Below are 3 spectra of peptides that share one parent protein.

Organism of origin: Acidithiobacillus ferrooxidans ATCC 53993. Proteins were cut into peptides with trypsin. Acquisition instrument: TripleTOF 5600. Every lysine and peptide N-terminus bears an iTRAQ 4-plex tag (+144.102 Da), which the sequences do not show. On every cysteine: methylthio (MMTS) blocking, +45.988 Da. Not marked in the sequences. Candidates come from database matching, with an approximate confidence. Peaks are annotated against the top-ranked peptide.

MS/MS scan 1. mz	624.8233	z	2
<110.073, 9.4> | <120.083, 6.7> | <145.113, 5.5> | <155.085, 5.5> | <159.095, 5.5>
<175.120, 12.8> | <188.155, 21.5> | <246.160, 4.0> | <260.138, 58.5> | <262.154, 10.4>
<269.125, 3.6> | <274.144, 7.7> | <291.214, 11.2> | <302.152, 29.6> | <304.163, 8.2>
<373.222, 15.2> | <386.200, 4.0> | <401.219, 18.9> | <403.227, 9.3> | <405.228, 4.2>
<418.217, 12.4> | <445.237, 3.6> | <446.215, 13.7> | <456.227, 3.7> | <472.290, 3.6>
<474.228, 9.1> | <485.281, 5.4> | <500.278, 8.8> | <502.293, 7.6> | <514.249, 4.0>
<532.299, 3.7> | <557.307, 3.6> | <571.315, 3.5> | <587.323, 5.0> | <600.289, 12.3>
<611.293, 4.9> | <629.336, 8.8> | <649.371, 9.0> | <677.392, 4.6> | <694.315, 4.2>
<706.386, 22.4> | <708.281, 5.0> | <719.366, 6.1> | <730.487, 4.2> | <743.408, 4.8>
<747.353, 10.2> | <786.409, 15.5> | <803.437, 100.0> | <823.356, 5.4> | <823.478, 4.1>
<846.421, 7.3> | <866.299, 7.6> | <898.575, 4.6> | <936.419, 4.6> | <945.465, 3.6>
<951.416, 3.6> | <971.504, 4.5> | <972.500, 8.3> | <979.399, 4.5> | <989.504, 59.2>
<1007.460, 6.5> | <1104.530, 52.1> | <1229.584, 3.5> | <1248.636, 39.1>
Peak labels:
* 120.083 = imm(F)
* 175.120 = y1
* 260.138 = b1
* 304.163 = y2
* 386.200 = y3-NH3
* 401.219 = int PGFV
* 403.227 = y3
* 418.217 = a2
* 446.215 = b2
* 485.281 = y4-NH3
* 502.293 = y4
* 600.289 = b4
* 649.371 = y5
* 706.386 = y6
* 747.353 = b5
* 786.409 = y7-NH3
* 803.437 = y7
* 846.421 = b6
* 971.504 = y8-H2O
* 972.500 = y8-NH3
* 989.504 = y8
Best hit: DWPGFVVER (99%)

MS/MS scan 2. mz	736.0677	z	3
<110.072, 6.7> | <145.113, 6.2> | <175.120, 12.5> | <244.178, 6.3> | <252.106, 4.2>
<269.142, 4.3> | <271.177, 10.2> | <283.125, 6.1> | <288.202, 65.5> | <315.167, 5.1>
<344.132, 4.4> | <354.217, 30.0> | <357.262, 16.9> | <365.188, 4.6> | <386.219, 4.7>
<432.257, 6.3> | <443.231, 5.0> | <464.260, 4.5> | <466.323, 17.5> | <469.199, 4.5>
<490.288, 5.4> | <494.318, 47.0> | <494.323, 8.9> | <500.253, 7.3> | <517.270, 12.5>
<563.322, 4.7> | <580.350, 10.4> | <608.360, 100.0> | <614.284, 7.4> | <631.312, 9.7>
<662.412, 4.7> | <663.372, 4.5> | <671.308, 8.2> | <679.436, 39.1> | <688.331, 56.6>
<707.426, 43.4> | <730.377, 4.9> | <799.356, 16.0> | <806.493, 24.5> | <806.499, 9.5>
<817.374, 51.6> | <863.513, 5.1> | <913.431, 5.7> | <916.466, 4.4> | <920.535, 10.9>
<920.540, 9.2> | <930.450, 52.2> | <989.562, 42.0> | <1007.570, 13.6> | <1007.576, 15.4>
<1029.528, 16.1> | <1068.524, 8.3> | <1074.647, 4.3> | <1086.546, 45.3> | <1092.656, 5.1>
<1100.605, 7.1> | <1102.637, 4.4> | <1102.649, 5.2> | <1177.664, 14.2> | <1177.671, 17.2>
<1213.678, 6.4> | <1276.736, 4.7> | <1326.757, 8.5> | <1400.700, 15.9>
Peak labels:
* 110.072 = imm(H)
* 175.120 = y1
* 244.178 = b1
* 252.106 = int HN
* 271.177 = y2-NH3
* 288.202 = y2
* 315.167 = int GGSI
* 354.217 = b5²⁺
* 357.262 = b2
* 432.257 = b7²⁺
* 443.231 = y4-NH3
* 464.260 = int LHNV
* 466.323 = a3
* 494.323 = b3
* 500.253 = y5-NH3
* 517.270 = y5
* 608.360 = b4
* 614.284 = y6-NH3
* 631.312 = y6
* 671.308 = y7-NH3
* 679.436 = a5
* 688.331 = y7
* 707.426 = b5
* 799.356 = y8-H2O
* 806.499 = b6
* 817.374 = y8
* 863.513 = b7
* 913.431 = y9-NH3
* 916.466 = y19-H2O²⁺
* 920.540 = b8
* 930.450 = y9
* 989.562 = b9-H2O
* 1007.576 = b9
* 1029.528 = y10
* 1068.524 = y11-H2O
* 1086.546 = y11
* 1102.649 = b10-H2O
* 1177.671 = b11
* 1276.736 = b12
* 1400.700 = y15
Best hit: VLHNVVGGSIGVLEGNGGDLR (99%)

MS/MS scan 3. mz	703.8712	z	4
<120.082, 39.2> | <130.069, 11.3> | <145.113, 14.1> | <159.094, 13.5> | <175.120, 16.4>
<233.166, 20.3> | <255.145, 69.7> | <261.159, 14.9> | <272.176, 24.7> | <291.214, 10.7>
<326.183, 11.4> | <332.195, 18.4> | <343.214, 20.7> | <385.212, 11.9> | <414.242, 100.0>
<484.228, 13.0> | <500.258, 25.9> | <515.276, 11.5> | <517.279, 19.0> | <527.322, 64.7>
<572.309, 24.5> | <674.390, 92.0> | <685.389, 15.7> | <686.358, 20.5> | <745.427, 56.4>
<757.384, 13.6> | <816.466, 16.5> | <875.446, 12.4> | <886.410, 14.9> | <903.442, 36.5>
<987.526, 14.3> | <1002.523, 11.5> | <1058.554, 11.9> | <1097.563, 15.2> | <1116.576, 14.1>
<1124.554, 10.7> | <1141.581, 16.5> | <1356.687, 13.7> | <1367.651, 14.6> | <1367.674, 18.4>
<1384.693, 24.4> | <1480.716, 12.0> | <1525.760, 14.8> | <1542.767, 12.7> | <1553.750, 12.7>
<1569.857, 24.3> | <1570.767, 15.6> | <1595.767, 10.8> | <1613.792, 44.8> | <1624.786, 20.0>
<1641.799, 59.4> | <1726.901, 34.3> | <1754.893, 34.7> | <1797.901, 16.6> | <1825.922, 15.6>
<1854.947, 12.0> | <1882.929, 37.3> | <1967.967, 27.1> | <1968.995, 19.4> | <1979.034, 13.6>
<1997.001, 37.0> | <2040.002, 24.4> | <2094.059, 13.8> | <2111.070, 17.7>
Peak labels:
* 120.082 = imm(F)
* 159.094 = imm(W)
* 175.120 = y1
* 255.145 = y2-NH3
* 261.159 = int FI
* 326.183 = y3-NH3
* 332.195 = int AFI
* 414.242 = y4
* 500.258 = b3-NH3
* 517.279 = b3
* 527.322 = y5
* 674.390 = y6
* 745.427 = y7
* 816.466 = y8
* 886.410 = b6-NH3
* 903.442 = b6
* 987.526 = y10
* 1058.554 = y11
* 1141.581 = b8-NH3
* 1367.674 = b10-NH3
* 1384.693 = b10
* 1542.767 = a11
* 1553.750 = b11-NH3
* 1570.767 = b11
* 1624.786 = b12-NH3
* 1641.799 = b12
* 1726.901 = a13
* 1754.893 = b13
* 1825.922 = b14
* 1854.947 = a15
* 1882.929 = b15
* 1968.995 = a16
* 1997.001 = b16
Best hit: TRDWAEVRPEWALAGNAAFIAAPR (99%)

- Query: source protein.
  Probable inorganic carbon transporter subunit DabA (dabA, B5ERS0).

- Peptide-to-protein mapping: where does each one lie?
  DWPGFVVER (128-136), TRDWAEVRPEWALAGNAAFIAAPR (645-668), VLHNVVGGSIGVLEGNGGDLR (730-750).

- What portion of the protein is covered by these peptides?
  covered=54; length=825 residues; coverage=7%